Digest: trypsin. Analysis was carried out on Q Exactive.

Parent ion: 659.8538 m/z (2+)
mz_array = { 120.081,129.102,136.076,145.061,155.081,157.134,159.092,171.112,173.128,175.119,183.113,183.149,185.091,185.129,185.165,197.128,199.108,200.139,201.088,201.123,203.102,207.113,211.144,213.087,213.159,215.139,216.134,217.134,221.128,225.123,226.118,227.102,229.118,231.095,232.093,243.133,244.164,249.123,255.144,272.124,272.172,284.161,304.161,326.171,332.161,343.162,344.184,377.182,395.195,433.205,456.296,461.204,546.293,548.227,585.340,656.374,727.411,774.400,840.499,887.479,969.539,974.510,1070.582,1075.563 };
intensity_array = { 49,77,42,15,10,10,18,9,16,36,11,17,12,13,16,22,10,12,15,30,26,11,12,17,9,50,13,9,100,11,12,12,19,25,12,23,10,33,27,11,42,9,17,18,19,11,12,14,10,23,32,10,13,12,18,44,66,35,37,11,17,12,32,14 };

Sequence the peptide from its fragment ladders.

Precursor m/z 659.8538 at 2+ works out to 1317.693 Da neutral mass.

y ladder, starting at 19.018 for water plus a proton, read from the C-terminus:
y1 175.119: +156.101 = R
y2 272.172: +97.053 = P
y4 456.296: +184.124 = a mass that would fit A + L/I
y5 585.340: +129.044 = E
y6 656.374: +71.034 = A
y7 727.411: +71.037 = A
y8 840.499: +113.088 = L/I
y9 969.539: +129.040 = E
y10 1070.582: +101.043 = T
Last y ion to whole peptide (MH+): 248.12 = a mass that would fit F + T

Sequence with mass gaps: <248.12>TELAAE<184.124>PR. Read L as L or I.

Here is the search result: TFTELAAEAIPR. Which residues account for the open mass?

- TF: calculated 248.116, observed 248.12
- AI: calculated 184.121, observed 184.124
Its calculated mass is 1317.693 Da, and the precursor gives 1317.693.

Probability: 99%
Assignments: 175.12 [y1], 272.17 [y2], 456.30 [y4], 585.34 [y5], 656.37 [y6], 727.41 [y7], 840.50 [y8], 969.54 [y9], 1070.58 [y10], 249.12 [b2], 255.14 [y2-NH3], 332.16 [b3-H2O], 461.20 [b4-H2O], 221.13 [a2], 272.12 [int(AAE)], 326.17 [int(TEL-H2O)], 343.16 [int(AAEA)], 344.18 [int(TEL)], 120.08 [Imm-F]